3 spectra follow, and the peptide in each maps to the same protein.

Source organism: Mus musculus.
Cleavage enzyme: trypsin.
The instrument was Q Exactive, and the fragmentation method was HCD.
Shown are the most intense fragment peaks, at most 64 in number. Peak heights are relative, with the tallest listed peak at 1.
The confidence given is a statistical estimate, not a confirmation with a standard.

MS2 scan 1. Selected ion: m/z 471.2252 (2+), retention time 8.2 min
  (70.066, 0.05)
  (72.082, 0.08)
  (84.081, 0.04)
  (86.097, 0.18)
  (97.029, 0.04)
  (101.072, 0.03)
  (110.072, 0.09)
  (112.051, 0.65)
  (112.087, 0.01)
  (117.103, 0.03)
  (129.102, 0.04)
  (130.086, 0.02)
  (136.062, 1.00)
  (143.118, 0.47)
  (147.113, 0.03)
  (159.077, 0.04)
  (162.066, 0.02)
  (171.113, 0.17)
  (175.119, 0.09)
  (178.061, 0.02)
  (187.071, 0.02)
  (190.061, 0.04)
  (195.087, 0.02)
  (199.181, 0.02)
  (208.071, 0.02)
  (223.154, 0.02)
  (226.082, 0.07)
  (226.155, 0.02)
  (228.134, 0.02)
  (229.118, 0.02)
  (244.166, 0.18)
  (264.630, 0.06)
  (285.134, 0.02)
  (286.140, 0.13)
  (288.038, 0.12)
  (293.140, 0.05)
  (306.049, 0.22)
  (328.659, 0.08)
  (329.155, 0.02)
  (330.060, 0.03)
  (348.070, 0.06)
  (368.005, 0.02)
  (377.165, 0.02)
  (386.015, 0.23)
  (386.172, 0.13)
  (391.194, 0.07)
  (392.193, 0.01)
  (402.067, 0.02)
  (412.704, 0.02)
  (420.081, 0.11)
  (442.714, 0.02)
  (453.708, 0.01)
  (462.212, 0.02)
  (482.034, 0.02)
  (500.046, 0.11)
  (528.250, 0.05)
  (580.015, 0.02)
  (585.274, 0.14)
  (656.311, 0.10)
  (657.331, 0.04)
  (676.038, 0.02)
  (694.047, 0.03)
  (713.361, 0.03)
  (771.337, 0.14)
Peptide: GLDAGHSER (99%)
Fragment matches: 175.119 [y1], 391.194 [y3], 528.250 [y4], 264.630 [y4++], 585.274 [y5], 293.140 [y5++], 656.311 [y6], 328.659 [y6++], 771.337 [y7], 386.172 [y7++], 442.714 [y8++], 171.113 [b2], 286.140 [b3], 377.165 [y7-H2O++], 143.118 [a2], 86.097 [imm. L/I], 110.072 [imm. H], 112.087 [imm. R-NH3]

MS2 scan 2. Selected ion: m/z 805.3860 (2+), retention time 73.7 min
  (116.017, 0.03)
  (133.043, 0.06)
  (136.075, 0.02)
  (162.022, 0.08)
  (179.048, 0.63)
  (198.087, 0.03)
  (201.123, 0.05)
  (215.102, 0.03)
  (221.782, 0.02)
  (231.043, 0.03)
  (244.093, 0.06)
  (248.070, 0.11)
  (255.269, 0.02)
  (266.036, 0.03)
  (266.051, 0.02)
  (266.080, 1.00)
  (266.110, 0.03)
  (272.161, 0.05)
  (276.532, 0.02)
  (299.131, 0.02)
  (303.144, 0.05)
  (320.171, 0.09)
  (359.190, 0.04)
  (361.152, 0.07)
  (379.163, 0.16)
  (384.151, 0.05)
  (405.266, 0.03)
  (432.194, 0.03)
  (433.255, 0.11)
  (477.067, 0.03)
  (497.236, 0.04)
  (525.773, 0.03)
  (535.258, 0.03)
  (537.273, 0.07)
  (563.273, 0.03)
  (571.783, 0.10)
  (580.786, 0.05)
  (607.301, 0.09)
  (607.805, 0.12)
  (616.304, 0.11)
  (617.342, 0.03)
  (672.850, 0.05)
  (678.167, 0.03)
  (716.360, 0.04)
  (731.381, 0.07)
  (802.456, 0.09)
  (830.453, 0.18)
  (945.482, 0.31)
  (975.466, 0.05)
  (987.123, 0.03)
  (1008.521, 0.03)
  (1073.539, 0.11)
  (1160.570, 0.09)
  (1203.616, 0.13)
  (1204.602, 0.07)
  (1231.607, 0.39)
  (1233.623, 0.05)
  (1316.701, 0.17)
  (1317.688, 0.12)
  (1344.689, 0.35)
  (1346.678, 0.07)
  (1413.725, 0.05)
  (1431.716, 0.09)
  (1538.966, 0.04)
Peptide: YRLPSNVDQSALSC(+57.02) (99%)
Fragment matches: 179.048 [y1], 266.080 [y2], 379.163 [y3], 320.171 [b2], 433.255 [b3], 617.342 [b5], 731.381 [b6], 830.453 [b7], 945.482 [b8], 1073.539 [b9], 537.273 [b9++], 1160.570 [b10], 580.786 [b10++], 1231.607 [b11], 616.304 [b11++], 1344.689 [b12], 672.850 [b12++], 1431.716 [b13], 716.360 [b13++], 248.070 [y2-H2O], 361.152 [y3-H2O], 432.194 [y4-H2O], 303.144 [b2-NH3], 571.783 [b10-H2O++], 607.301 [b11-H2O++], 1413.725 [b13-H2O], 405.266 [a3], 802.456 [a7], 1203.616 [a11], 1316.701 [a12], 201.123 [internal LS], 215.102 [internal VD], 244.093 [internal DQ], 272.161 [internal SAL], 359.190 [internal SALS], 133.043 [imm. C(cam)], 136.075 [imm. Y], 607.805 [b11-H2O++ 13C]

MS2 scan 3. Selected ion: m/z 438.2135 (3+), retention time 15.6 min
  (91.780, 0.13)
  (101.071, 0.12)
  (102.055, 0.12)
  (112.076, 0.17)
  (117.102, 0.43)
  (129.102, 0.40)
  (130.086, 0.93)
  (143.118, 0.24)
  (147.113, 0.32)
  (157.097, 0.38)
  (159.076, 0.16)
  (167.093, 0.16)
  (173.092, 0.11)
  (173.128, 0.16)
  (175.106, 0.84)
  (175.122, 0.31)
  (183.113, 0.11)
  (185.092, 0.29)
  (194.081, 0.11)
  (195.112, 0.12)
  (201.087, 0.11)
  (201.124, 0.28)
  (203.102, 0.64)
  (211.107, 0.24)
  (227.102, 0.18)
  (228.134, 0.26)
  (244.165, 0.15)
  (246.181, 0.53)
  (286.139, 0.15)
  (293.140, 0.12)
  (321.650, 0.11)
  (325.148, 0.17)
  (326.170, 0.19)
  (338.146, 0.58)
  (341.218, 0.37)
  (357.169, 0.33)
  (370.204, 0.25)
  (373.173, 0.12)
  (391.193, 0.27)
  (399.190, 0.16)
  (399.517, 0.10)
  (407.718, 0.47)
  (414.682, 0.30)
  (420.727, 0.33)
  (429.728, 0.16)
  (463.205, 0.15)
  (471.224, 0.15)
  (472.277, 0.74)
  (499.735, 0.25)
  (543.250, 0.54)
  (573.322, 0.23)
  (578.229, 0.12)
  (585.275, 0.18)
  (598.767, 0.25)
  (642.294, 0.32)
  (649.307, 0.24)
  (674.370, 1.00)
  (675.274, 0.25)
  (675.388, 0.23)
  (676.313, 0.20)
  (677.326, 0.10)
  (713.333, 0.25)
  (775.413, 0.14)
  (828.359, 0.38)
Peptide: VQSGLDAGH(+57.02)SER (90%)
Fragment matches: 175.122 [y1], 391.193 [y3], 585.275 [y4], 293.140 [y4++], 642.294 [y5], 321.650 [y5++], 713.333 [y6], 357.169 [y6++], 828.359 [y7], 414.682 [y7++], 471.224 [y8++], 499.735 [y9++], 543.250 [y10++], 228.134 [b2], 598.767 [y11-NH3++], 211.107 [b2-NH3], 286.139 [internal GLD], 373.173 [internal SGLD], 101.071 [imm. Q], 102.055 [imm. E]

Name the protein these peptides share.
Alpha-crystallin A chain (Cryaa, P24622).

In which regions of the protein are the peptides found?
YRLPSNVDQSALSC (141-154), VQSGLDAGHSER (169-180), GLDAGHSER (172-180).

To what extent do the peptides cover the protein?
26 out of 196 residues (13%).